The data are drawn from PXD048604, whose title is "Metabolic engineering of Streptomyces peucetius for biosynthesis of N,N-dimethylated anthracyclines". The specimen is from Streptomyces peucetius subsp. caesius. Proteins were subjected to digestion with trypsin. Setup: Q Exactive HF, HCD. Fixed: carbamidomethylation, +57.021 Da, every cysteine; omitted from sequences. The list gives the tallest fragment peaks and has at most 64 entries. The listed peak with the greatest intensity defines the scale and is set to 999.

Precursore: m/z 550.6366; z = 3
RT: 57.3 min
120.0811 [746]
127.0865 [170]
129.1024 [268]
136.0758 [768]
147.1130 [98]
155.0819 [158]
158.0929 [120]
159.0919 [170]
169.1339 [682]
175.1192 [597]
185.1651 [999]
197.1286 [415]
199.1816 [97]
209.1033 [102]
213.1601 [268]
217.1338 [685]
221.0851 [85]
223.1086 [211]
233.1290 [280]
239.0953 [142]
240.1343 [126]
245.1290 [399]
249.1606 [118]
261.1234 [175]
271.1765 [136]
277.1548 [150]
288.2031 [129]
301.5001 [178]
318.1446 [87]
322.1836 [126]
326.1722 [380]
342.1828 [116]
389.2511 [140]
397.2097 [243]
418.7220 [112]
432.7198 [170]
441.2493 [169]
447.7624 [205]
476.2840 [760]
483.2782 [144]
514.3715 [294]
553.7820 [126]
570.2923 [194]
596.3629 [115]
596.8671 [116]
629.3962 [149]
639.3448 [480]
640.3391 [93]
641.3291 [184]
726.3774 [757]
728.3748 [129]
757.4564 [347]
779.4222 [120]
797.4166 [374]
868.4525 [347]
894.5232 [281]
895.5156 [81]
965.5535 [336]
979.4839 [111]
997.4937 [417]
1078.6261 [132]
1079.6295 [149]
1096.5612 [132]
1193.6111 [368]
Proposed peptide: IVPFPVEAASYSTLR (secure)
Molecular formula: C77H120N18O22 | Monoisotopic mass: 1648.8825 Da | Share of listed intensity explained: 66% | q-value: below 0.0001 | Protein match: Tricorn protease homolog (OGH68_11550, A0ABY6I7V6) | Protein positions: 556-570 | Taxon: Streptomyces peucetius | Precursor neutral mass: 1648.888 Da
Matched peaks: {"F immonium": 120.0811, "Y immonium": 136.0758, "y1-NH3": 158.0929, "int VP-CO": 169.1339, "y1": 175.1192, "a2": 185.1651, "int VP": 197.1286, "b2": 213.1601, "int PF-CO": 217.1338, "int PF": 245.1290, "y2-NH3": 271.1765, "y2": 288.2031, "int PVE": 326.1722, "int PFP": 342.1828, "y3": 389.2511, "int PVEA": 397.2097, "int VPFP": 441.2493, "y4": 476.2840, "int PFPVE": 570.2923, "y5": 639.3448, "int PFPVEA": 641.3291, "y6": 726.3774, "y7": 797.4166, "y8": 868.4525, "y9-H2O": 979.4839, "y9": 997.4937, "y10": 1096.5612, "y11": 1193.6111}
Further peaks fit a co-eluting peptide: QKVDFAGPYLLAHQDLLIR [z=4] - y4 514.3715, y5 629.3962, y6 757.4564, y8 965.5535